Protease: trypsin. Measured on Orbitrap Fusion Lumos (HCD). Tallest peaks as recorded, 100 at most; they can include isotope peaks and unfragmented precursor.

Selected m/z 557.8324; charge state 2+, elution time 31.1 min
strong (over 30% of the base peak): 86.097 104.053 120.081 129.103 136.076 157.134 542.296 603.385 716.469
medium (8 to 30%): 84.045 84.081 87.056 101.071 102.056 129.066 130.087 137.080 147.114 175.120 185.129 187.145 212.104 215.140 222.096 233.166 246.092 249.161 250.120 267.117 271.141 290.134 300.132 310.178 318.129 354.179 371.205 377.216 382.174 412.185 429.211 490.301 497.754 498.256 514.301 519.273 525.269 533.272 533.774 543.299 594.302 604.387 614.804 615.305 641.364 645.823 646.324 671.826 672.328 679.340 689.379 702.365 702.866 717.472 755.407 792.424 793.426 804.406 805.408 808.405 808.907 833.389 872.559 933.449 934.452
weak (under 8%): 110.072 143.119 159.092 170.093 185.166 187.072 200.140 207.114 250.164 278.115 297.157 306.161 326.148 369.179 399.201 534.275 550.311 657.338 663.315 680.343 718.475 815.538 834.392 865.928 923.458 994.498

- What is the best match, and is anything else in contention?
  GANGVILITTR
Confidence: 99%

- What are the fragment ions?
  y1 at 175.12, y3 at 377.22, y4 at 490.30, y5 at 603.39, y6 at 716.47, y7 at 815.54, y8 at 872.56, b2 at 129.07, b4 at 300.13, b5 at 399.20, b5-NH3 at 382.17, a2 at 101.07, a5 at 371.21, internal NGV at 271.14, Imm-L/I at 86.10, Imm-N at 87.06, y5 isotope at 604.39, y6 isotope at 717.47, y6 2nd isotope at 718.48
Likely co-fragmented peptide: KGENIVNMNYAAVDRGGEYK [z=4] - y1 at 147.11, y2 at 310.18, b4 at 429.21, b5 at 542.30, b6 at 641.36, b7 at 755.41, y8 at 923.46, y9 at 994.50